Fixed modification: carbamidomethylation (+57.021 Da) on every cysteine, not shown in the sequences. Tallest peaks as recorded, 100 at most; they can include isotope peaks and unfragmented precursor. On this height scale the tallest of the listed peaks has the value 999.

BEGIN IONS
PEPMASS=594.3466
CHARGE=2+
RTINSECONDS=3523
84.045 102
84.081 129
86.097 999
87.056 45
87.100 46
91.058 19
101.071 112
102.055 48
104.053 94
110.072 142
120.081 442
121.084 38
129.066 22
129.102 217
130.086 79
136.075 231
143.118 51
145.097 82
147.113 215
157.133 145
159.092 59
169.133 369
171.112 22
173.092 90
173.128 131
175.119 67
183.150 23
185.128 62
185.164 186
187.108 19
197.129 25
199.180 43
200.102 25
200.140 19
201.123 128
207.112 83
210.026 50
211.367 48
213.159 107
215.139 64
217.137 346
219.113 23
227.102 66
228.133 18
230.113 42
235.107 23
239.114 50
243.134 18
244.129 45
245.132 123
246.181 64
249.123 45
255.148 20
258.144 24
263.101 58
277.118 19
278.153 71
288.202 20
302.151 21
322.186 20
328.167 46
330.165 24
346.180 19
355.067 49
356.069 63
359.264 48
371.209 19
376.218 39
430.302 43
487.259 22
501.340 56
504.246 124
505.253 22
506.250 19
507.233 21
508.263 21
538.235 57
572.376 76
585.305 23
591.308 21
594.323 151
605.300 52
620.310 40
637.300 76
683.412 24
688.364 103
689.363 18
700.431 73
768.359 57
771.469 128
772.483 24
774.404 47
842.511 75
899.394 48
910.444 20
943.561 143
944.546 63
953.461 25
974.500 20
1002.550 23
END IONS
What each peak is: y1 +K at 147.113, y2 +V at 246.181, y3 +L at 359.264, y4 +A at 430.302, y5 +A at 501.340, y6 +A at 572.376, y7 +Q at 700.431, y8 +A at 771.469, y9 +A at 842.511, y10 +T at 943.561, b2 +LM at 245.132, b3 +T at 346.180, y1-H2O at 129.102, y1-NH3 at 130.086, y7-NH3 at 683.412, b3-H2O at 328.167, a2 at 217.137, internal-TAA at 244.129, Q-NH3 immonium at 84.045, K-NH3 immonium at 84.081, L/I immonium at 86.097, Q immonium at 101.071, M immonium at 104.053, L/I immonium 13C at 87.100
Peptide: LMTAAQAAALVK (0.99)
Chemical formula: C52H94N14O15S; Bonds covered: 10 of 11; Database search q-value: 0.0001; Residues the ladder does not order: L1-M2

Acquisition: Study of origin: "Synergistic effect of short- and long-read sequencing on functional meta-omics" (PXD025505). The proteins had been digested by trypsin. Measured on Q Exactive HF.